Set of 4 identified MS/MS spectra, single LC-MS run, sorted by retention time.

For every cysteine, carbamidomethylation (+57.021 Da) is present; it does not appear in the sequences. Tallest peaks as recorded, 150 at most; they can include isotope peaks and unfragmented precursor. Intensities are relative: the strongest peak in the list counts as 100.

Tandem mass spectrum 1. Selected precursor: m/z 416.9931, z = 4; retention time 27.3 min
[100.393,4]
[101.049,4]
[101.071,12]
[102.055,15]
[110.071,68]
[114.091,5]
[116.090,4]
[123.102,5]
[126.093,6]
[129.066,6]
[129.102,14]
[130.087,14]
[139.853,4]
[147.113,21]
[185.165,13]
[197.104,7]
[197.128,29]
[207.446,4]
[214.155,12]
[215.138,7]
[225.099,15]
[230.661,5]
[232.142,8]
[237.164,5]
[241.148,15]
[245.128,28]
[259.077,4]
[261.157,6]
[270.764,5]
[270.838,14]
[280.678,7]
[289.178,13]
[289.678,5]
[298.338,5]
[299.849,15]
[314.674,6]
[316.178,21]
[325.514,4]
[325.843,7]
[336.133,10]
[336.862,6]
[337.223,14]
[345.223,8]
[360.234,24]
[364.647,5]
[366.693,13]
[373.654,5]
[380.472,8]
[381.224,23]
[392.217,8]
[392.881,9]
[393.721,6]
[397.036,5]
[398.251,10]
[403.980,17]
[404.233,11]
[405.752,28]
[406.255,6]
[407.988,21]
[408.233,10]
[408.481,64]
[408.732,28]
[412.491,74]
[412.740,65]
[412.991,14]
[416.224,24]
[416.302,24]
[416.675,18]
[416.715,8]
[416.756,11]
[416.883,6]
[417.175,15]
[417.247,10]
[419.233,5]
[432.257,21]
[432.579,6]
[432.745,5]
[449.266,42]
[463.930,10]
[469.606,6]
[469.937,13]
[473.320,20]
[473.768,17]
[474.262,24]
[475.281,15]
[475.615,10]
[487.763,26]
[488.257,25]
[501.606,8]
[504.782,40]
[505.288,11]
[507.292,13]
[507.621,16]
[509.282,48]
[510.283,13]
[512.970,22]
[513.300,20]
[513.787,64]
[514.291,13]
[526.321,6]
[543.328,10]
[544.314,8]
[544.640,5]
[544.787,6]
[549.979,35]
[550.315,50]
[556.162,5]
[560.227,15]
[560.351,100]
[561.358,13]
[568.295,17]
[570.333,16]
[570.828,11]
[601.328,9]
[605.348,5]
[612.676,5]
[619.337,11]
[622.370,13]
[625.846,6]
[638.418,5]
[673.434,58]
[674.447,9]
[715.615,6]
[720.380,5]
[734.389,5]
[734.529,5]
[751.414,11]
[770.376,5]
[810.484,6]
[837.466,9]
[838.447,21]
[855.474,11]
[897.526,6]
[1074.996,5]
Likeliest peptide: QIRQLESHLSLGRK
Match probability: 0.99
Could also be: none
Molecular formula: C71H125N25O21
Intensity explained: 55%
Bonds covered: 12 of 13
Source protein: Peroxisomal membrane protein 11B (PEX11B, O96011)
Protein's organism: Homo sapiens
Order taken from the database: G12-R13
Fragment matches:
mz,ion
101.071,a1
102.055,imm(E)
110.071,imm(H)
129.102,y1-H2O
130.087,y1-NH3
147.113,y1
197.104,internal SH-CO
214.155,a2
225.099,internal SH
237.164,y4++
270.838,y7+++
280.678,y5++
299.849,y8+++
337.223,y6++
360.234,y3
381.224,b3-NH3
398.251,b3
405.752,y7++
406.255,y7++ iso1
412.491,prec-H2O++++
412.740,prec-NH3++++
412.991,prec-NH3++++ iso1
419.233,b7-H2O++
449.266,y8++
473.320,y4
475.281,y12+++
475.615,y12+++ iso1
487.763,b8-H2O++
488.257,b8-NH3++
504.782,y9-H2O++
505.288,y9-H2O++ iso1
509.282,b4-NH3
510.283,b4-NH3 iso1
512.970,y13+++
513.300,y13+++ iso1
513.787,y9++
514.291,y9++ iso1
543.328,y5-NH3
544.314,b9-H2O++
544.787,b9-NH3++
560.351,y5
561.358,y5 iso1
570.333,y10++
622.370,b5-NH3
625.846,y11-NH3++
673.434,y6
751.414,b6-NH3
810.484,y7
837.466,b7-H2O
838.447,b7-NH3
855.474,b7
897.526,y8

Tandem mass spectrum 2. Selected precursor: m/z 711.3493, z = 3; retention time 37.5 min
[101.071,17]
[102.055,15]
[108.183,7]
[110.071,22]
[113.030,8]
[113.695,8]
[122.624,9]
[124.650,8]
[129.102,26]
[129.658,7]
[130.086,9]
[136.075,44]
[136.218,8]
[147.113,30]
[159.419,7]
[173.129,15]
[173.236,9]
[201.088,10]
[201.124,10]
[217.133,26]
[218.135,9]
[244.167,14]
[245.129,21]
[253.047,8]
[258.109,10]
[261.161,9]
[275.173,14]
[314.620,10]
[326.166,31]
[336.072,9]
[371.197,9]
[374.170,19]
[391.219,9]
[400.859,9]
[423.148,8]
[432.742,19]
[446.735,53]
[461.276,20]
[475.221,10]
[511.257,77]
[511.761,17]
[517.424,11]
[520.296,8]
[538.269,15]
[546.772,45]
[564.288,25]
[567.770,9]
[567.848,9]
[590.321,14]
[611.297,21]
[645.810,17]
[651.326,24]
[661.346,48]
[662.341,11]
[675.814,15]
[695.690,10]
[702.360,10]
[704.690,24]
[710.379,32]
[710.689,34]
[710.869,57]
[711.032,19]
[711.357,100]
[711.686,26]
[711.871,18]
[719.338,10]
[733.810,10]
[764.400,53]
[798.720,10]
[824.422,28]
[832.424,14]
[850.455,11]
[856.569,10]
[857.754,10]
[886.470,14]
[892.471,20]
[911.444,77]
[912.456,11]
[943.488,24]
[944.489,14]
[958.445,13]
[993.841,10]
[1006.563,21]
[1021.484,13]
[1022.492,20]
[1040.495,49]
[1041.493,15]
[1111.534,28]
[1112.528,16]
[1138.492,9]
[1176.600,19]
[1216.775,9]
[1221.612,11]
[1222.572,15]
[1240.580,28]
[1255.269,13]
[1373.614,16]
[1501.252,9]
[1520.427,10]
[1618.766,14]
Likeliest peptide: (ac)-ERHVSIQEAESYAESVGAK
Match probability: 0.99
Could also be: none
Molecular formula: C90H142N26O34
Intensity explained: 52%
Bonds covered: 13 of 18
Source protein: Ras-related protein Rab-21 (RAB21, Q9UL25)
Protein's organism: Homo sapiens
Order taken from the database: E1-V4, S15-V16, G17-A18
Fragment matches:
mz,ion
101.071,imm(Q)
102.055,imm(E)
110.071,imm(H)
129.102,y1-H2O
130.086,y1-NH3
136.075,imm(Y)
147.113,y1
201.088,internal EA
201.124,y2-NH3
258.109,internal QE
275.173,y3
326.166,b5++
371.197,internal IQE
446.735,b7++
461.276,y5
511.257,b8++
511.761,b8++ iso1
538.269,b9-NH3++
546.772,b9++
564.288,b4
590.321,y6
611.297,b10++
645.810,b11-H2O++
651.326,b5
661.346,y7
675.814,y13-H2O++
764.400,b6
824.422,y8
892.471,b7
911.444,y9
1022.492,y10-H2O
1040.495,y10
1041.493,y10 iso1
1111.534,y11
1112.528,y11 iso1
1221.612,b10
1222.572,y12-H2O
1240.580,y12

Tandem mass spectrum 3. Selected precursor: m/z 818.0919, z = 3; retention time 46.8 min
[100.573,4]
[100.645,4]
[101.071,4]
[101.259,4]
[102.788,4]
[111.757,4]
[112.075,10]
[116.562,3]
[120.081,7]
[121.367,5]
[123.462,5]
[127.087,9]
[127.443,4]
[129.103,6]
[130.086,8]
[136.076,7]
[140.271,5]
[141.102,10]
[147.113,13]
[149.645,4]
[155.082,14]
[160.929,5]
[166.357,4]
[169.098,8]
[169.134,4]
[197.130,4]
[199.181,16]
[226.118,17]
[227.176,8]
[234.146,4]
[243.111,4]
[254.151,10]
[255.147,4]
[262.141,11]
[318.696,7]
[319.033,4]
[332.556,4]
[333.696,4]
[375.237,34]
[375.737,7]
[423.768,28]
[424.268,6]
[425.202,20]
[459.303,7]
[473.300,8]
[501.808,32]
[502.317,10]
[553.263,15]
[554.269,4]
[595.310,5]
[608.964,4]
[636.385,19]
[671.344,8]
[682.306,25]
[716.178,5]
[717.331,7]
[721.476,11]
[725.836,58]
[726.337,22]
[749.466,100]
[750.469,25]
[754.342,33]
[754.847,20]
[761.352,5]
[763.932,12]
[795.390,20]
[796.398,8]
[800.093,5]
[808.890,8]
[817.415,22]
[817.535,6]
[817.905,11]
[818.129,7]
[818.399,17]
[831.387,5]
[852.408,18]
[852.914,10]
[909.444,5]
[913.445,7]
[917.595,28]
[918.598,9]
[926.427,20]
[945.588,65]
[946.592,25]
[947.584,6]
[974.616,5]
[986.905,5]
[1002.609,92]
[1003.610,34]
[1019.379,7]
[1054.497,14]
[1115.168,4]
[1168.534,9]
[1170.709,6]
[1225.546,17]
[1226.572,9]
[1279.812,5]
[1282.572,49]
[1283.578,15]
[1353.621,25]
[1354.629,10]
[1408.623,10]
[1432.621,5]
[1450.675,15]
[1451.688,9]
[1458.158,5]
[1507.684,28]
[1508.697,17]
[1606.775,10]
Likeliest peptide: (ac)-PGGRLILPVGPAGGNQMLEQYDK
Match probability: 0.99
Could also be: none
Molecular formula: C108H174N30O33S
Intensity explained: 81%
Bonds covered: 17 of 22
Source protein: Protein-L-isoaspartate(D-aspartate) O-methyltransferase (PCMT1, P22061)
Protein's organism: Homo sapiens
Order taken from the database: P1-I6
Fragment matches:
mz,ion
101.071,imm(Q)
112.075,a1
127.087,internal GP-CO
129.103,y1-H2O
130.086,y1-NH3
136.076,imm(Y)
147.113,y1
155.082,internal GP
169.098,a2
169.134,internal PV-CO
197.130,internal PV
199.181,internal LI-CO
226.118,a3
227.176,internal LI
243.111,internal NQ
254.151,internal PVG
262.141,y2
318.696,b6++
375.237,b7++
375.737,b7++ iso1
423.768,b8++
424.268,b8++ iso1
425.202,y3
473.300,b9++
501.808,b10++
553.263,y4
554.269,y4 iso1
636.385,b6
682.306,y5
717.331,y13-NH3++
721.476,a7
725.836,y13++
726.337,y13++ iso1
749.466,b7
750.469,b7 iso1
754.342,y14++
754.847,y14++ iso1
763.932,b16++
795.390,y6
796.398,y6 iso1
852.408,y16++
852.914,y16++ iso1
917.595,a9
918.598,a9 iso1
926.427,y7
945.588,b9
946.592,b9 iso1
974.616,a10
1002.609,b10
1003.610,b10 iso1
1054.497,y8
1168.534,y9
1170.709,b12
1225.546,y10
1282.572,y11
1283.578,y11 iso1
1353.621,y12
1354.629,y12 iso1
1450.675,y13
1451.688,y13 iso1
1507.684,y14
1508.697,y14 iso1
1606.775,y15

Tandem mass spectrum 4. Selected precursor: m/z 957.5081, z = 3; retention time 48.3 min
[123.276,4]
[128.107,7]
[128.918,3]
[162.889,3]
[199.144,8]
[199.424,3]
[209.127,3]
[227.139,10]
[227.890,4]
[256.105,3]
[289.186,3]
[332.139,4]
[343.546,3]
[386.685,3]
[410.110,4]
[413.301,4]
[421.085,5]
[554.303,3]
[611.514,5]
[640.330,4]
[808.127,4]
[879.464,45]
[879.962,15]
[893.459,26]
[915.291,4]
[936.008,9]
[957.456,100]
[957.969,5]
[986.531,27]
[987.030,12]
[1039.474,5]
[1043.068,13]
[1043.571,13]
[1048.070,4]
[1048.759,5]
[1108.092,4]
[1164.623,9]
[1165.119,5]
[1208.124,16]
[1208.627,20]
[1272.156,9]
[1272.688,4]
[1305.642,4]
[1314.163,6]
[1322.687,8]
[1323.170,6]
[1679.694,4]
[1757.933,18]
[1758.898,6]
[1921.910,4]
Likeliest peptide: (ac)-LATQSNEITIPVTFESRAQLGGPEAAK
Match probability: 0.90
Could also be: none
Molecular formula: C125H204N34O43
Intensity explained: 52%
Bonds covered: 9 of 26
Source protein: Heat shock protein beta-1 (HSPB1, P04792)
Protein's organism: Homo sapiens
Order taken from the database: L1-A2, N6-E7, P11-E24, A25-K27
Fragment matches:
mz,ion
128.107,a1
199.144,a2
209.127,b2-H2O
227.139,b2
289.186,y3
554.303,y6-H2O
879.464,y17++
879.962,y17++ iso1
936.008,y18++
986.531,y19++
987.030,y19++ iso1
1043.068,y20++
1043.571,y20++ iso1
1164.623,y22++
1165.119,y22++ iso1
1208.124,y23++
1208.627,y23++ iso1
1272.156,y24++
1314.163,y25-NH3++
1322.687,y25++
1757.933,y17

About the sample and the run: Biological source: Homo sapiens. Proteins were subjected to digestion with trypsin. The experiment used HCD for fragmentation.